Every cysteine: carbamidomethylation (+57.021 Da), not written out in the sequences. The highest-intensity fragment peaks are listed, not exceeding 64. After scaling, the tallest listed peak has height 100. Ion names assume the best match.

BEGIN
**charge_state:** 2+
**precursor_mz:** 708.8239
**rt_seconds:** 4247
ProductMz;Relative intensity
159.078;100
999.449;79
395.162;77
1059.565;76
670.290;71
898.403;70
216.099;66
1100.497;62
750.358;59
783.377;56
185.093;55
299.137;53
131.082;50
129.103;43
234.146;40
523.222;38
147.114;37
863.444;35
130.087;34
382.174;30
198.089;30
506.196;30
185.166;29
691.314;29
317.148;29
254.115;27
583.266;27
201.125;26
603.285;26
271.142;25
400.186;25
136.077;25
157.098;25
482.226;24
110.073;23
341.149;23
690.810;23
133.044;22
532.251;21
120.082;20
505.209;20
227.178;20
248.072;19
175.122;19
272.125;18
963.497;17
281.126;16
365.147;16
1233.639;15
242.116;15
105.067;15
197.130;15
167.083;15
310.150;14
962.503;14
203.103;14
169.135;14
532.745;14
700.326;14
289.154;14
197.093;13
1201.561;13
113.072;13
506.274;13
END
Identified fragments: 147.114 -> y1 +K, 234.146 -> y2 +S, 523.222 -> y4 +Q[Deamidated]C, 670.290 -> y5 +F, 783.377 -> y6 +L, 898.403 -> y7 +D, 999.449 -> y8 +T, 1100.497 -> y9 +T, 159.078 -> b2 +TG, 216.099 -> b3 +G, 317.148 -> b4 +T, 129.103 -> y1-H2O, 130.087 -> y1-NH3, 505.209 -> y4-H2O, 506.196 -> y4-NH3, 198.089 -> b3-H2O, 299.137 -> b4-H2O, 400.186 -> b5-H2O, 131.082 -> a2, 289.154 -> a4, 185.093 -> int. TT-H2O, 203.103 -> int. TT, 248.072 -> int. CS, 120.082 -> imm. F, 133.044 -> imm. C(cam)
Putative peptide: TGGTTTDLFQ[Deamidated]CSK
Match confidence: confident
Alternatives: -
Molecular formula: C58H93N15O24S; Precursor error: +6.6 ppm; Explained intensity: 53%; Bonds covered: 10 of 12; Taxon: Homo sapiens; Precursor neutral mass: 1415.633 Da; Residues the ladder does not order: T1-G2, Q10-C11

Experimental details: Material from Homo sapiens was analysed. Sample conditions: method: Q Exactive, LC-MS/MS. Cleaved with trypsin. Fragmentation was done with HCD.